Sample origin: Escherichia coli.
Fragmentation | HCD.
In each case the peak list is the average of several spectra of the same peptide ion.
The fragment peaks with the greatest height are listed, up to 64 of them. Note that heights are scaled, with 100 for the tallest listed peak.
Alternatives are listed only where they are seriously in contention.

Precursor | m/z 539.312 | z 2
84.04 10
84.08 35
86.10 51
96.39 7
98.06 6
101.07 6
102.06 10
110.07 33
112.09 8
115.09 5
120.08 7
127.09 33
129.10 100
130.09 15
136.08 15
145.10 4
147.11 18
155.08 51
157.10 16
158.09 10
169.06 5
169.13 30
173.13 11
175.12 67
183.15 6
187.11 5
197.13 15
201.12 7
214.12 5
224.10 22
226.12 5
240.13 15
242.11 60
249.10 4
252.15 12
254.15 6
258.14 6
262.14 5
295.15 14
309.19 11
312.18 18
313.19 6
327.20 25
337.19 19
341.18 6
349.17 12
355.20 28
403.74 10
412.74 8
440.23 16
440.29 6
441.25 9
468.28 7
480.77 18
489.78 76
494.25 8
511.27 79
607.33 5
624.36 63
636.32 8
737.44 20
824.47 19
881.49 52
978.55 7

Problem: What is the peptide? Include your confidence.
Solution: VPGSLIAQHR - secure, 99%

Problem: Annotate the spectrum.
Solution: 175.12 -> y1, 312.18 -> y2, 440.23 -> y3, 511.27 -> y4, 624.36 -> y5, 737.44 -> y6, 824.47 -> y7, 412.74 -> y7^2+, 881.49 -> y8, 441.25 -> y8^2+, 978.55 -> y9, 489.78 -> y9^2+, 197.13 -> b2, 254.15 -> b3, 341.18 -> b4, 158.09 -> y1-NH3, 295.15 -> y2-NH3, 494.25 -> y4-NH3, 607.33 -> y5-NH3, 403.74 -> y7-H2O^2+, 480.77 -> y9-H2O^2+, 169.13 -> a2, 313.19 -> a4, 127.09 -> internal PG-CO, 155.08 -> internal PG, 173.13 -> internal SL-CO, 201.12 -> internal SL, 224.10 -> internal PGS-H2O, 240.13 -> internal GSL-H2O, 242.11 -> internal PGS, 258.14 -> internal GSL, 355.20 -> internal PGSL, 468.28 -> internal PGSLI, 84.04 -> imm(Q-NH3), 86.10 -> imm(L/I), 101.07 -> imm(Q), 110.07 -> imm(H), 112.09 -> imm(R-NH3)

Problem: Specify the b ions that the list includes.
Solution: b2, b3 and b4.

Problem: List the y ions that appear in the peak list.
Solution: y1, y2, y3, y4, y5, y6, y7, y8 and y9.